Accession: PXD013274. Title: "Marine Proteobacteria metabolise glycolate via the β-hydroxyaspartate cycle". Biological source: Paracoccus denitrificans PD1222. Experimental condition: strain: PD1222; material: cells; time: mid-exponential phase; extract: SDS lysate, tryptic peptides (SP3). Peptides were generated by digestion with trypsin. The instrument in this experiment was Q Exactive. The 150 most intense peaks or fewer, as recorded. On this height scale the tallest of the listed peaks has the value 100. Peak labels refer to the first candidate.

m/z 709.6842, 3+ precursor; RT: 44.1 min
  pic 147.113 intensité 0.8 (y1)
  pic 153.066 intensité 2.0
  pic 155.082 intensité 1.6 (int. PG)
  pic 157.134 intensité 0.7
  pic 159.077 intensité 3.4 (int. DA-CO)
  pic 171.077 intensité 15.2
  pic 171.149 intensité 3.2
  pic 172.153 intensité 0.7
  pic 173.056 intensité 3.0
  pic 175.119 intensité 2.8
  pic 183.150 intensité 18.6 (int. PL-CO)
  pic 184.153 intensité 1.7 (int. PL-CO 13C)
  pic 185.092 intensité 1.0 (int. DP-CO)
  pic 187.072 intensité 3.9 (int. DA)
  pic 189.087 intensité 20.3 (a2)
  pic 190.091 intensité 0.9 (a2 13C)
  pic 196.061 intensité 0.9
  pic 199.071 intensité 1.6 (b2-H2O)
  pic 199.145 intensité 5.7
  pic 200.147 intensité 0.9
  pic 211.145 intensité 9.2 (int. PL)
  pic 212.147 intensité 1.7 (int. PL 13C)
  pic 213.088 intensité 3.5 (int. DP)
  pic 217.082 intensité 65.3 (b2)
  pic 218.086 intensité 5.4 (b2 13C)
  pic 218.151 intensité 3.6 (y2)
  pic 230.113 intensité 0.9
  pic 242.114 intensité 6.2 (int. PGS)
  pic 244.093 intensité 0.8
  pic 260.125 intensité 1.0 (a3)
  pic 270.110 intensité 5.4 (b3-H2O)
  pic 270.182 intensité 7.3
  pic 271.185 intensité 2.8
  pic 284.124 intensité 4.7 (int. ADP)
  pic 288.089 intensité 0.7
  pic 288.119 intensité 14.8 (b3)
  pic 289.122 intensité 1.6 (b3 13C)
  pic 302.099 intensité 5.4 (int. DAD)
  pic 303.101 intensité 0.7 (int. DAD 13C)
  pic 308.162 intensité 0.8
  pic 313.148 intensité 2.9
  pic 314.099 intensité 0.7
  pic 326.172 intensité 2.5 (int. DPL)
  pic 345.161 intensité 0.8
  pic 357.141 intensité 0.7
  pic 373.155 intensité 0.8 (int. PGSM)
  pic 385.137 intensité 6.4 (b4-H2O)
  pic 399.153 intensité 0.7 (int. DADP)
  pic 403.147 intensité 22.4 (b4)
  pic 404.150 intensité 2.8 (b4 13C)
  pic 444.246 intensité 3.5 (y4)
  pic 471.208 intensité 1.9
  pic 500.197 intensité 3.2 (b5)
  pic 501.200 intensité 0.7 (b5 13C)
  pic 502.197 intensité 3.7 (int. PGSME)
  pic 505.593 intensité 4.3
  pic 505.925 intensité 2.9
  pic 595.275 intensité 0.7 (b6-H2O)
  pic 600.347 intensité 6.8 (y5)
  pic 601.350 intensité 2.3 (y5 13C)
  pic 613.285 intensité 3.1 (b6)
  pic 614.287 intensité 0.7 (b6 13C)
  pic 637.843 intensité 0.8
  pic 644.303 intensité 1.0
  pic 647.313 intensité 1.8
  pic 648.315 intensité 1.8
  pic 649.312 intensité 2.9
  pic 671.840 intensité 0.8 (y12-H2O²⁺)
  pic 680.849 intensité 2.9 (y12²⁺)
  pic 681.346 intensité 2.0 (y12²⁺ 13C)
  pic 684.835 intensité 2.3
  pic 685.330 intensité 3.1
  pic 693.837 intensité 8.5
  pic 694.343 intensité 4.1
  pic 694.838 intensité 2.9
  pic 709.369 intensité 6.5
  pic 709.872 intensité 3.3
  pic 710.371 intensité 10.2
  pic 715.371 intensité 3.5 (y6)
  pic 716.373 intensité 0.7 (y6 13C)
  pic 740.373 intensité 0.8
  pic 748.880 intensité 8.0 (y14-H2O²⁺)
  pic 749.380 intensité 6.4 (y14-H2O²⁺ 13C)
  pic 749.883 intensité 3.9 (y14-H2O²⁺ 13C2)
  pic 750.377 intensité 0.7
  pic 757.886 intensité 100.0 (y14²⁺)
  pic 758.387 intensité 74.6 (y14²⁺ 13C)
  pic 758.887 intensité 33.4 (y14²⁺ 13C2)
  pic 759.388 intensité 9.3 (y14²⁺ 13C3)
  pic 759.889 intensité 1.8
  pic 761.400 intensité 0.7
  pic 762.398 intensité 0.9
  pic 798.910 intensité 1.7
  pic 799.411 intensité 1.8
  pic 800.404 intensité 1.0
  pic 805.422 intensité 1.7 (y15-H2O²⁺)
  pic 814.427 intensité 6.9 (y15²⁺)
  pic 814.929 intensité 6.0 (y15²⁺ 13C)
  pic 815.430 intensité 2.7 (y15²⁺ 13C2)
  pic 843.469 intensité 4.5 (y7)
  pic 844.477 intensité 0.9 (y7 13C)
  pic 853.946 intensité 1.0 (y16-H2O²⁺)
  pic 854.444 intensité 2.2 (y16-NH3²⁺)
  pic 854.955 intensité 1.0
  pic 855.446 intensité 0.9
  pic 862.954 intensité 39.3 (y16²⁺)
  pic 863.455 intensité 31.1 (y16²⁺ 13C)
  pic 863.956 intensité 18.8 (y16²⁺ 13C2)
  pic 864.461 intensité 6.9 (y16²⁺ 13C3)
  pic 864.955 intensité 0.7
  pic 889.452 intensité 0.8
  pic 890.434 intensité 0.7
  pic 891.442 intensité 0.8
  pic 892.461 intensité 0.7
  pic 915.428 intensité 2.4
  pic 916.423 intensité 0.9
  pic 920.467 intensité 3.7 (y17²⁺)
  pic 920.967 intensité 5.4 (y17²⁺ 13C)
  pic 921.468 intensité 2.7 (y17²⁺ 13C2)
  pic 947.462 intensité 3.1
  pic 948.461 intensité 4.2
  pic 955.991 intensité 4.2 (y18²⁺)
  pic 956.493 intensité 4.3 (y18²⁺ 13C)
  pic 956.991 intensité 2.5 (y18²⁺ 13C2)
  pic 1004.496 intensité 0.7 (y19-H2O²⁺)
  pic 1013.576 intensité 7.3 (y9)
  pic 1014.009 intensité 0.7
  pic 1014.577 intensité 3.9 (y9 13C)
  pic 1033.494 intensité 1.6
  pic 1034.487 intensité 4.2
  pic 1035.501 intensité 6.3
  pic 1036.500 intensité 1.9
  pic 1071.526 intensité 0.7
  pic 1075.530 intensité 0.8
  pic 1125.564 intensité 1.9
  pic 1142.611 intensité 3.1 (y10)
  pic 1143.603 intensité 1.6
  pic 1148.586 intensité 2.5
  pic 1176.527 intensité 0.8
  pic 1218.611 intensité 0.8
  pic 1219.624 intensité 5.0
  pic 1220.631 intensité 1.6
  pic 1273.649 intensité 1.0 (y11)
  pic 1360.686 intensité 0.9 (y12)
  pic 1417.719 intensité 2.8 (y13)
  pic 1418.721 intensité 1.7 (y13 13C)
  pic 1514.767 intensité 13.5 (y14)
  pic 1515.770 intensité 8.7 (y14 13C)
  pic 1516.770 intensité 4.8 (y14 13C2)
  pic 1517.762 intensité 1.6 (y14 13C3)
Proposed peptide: TDADPLPGSMEGLKDRPEAK
Posterior probability: 99%
Mass error: -0.3 ppm
Share of listed intensity explained: 80%
Cleavages seen: 16 of 19
Stretches of unproven order: T1-D2, G12-L13, P17-E18